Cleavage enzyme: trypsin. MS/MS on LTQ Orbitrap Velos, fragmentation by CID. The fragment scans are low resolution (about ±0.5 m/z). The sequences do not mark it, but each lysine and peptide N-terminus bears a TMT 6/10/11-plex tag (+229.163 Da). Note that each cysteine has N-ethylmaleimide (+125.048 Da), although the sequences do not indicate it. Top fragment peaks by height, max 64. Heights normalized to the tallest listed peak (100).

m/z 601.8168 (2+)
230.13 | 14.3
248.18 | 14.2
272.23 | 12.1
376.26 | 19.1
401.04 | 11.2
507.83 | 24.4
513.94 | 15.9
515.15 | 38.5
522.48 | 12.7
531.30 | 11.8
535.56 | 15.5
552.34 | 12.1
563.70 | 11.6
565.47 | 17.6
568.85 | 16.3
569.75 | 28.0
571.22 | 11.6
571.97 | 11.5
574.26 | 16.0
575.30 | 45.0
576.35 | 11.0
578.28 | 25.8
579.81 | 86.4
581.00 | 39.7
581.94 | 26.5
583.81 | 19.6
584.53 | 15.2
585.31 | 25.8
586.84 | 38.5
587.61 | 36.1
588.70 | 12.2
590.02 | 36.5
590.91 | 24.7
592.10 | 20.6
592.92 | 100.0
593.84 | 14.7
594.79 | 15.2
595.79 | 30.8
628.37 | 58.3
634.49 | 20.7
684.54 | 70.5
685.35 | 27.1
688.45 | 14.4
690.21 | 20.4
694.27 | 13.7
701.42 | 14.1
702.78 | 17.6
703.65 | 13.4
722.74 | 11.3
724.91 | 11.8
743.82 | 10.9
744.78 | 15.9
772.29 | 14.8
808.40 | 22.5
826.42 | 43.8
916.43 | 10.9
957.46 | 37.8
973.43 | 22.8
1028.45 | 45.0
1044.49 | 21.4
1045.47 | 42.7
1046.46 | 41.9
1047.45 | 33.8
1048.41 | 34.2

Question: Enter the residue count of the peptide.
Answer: Length: 8 residues.

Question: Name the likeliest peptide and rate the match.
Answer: GCIPTMAR, confident

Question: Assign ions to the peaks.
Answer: 515.15 b2, 575.30 y5, 576.35 y5 13C, 592.92 p-H2O(2+), 628.37 b3, 688.45 y6, 808.40 b5-H2O, 826.42 b5, 916.43 y7, 957.46 b6, 1028.45 b7

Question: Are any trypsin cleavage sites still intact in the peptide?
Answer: Count: 0.

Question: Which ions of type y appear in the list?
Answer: y5, y6 and y7.

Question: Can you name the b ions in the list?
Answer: b2, b3, b5, b6 and b7.